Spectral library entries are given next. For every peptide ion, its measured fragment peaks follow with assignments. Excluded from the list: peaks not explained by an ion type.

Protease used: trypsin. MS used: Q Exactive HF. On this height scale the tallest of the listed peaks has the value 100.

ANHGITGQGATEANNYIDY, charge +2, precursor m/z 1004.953
182.081 24 y1
229.092 43 int. NN
229.117 47 int. ID
297.106 74 y2
323.145 56 b3
380.165 67 b4
392.155 37 int. NNY
463.190 18 int. ANNY
493.252 93 b5
496.239 20 b11-NH3^2
560.259 42 b12-H2O^2
576.288 20 b6-H2O
594.300 71 b6
595.780 20 b13-H2O^2
710.321 24 b15-NH3^2
718.825 19 b15^2
779.372 95 b8
791.356 17 b16-H2O^2
791.853 25 b16-NH3^2
800.364 17 b16^2
836.395 20 b9
907.434 100 b10
990.468 21 b11-H2O
1008.488 22 b11
1137.522 51 b12
1208.563 60 b13
1322.621 44 b14
1436.647 39 b15
1437.639 48 b15 13C
Estimated probability: 0.99

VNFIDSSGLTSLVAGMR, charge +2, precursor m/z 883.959
175.118 11 y1
197.092 6 b2-NH3
214.118 100 b2
234.123 7 int. NF-CO
262.117 6 int. NF
361.185 55 b3
363.178 8 y3
434.217 13 y4
533.294 10 y5
733.402 21 y7
834.443 30 y8
1004.569 20 y10
1091.585 21 y11
1178.614 40 y12
1293.645 62 y13
1294.640 63 y13 13C
1406.720 33 y14
Estimated probability: 0.99

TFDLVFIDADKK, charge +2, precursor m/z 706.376
201.124 11 int. DL-CO
221.128 99 a2
229.118 14 int. DL
249.124 34 b2
263.103 7 int. FD
275.209 32 y2
364.148 100 b3
376.186 10 int. FDL
390.236 10 y3
459.224 9 b4-H2O
461.274 13 y4
689.381 26 y6
836.454 57 b7
935.521 32 y8
1163.625 28 y10
Estimated probability: 0.99

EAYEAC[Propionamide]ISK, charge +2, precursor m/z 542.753
173.092 54 a2
183.076 36 b2-H2O
201.086 29 b2
201.122 6 int. IS
207.112 15 int. AY-CO
216.135 13 y2-H2O
218.096 6 int. AC[Propionamide]-CO
234.145 69 y2
235.108 4 int. AY
246.090 18 int. AC[Propionamide]
265.119 27 int. YE-CO
293.112 53 int. YE
346.138 17 b3-H2O
347.228 32 y3
357.121 19 int. EAC[Propionamide]-H2O
364.149 17 b3
375.132 13 int. EAC[Propionamide]
375.171 5 int. C[Propionamide]IS
446.205 5 int. AC[Propionamide]IS
475.181 4 b4-H2O
521.274 48 y4
592.311 100 y5
703.344 35 y6-H2O
721.352 68 y6
884.415 34 y7
Estimated probability: 0.90